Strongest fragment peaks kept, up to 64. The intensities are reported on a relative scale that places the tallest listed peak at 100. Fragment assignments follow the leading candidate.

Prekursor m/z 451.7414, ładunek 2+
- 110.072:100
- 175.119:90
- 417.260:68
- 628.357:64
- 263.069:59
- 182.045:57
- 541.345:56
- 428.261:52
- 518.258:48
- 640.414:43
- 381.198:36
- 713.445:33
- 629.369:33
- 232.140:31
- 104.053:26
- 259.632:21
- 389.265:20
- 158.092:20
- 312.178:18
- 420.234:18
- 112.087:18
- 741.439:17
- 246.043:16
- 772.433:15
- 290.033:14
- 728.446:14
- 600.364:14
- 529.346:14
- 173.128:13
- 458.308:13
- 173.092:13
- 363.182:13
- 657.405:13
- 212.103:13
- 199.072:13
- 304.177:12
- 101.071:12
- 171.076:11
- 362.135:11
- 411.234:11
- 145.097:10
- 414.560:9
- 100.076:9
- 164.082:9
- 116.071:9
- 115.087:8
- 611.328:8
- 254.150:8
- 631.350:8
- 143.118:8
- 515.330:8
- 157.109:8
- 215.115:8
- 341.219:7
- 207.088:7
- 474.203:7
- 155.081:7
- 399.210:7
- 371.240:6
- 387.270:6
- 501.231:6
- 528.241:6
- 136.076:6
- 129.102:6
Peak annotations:
104.053: M immonium
112.087: R-NH3 immonium
157.109: y1-H2O
158.092: y1-NH3
175.119: y1
199.072: b2-CH4SO
254.150: int GPV
263.069: b2
362.135: b3
371.240: y3
411.234: y4-NH3
428.261: y4
541.345: y5
640.414: y6
Proposed peptides: {"DM[Oxidation]VIGPVR": "confident, 99%"}
Error: -1.0 ppm
Explained intensity: 31%
Cleavages seen: 5 of 7
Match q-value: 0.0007
Order not shown by the fragments: D1-M2, P6-V7

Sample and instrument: Enzymatic digestion was performed using trypsin. Tandem mass spectra were obtained on Q Exactive HF by means of HCD fragmentation.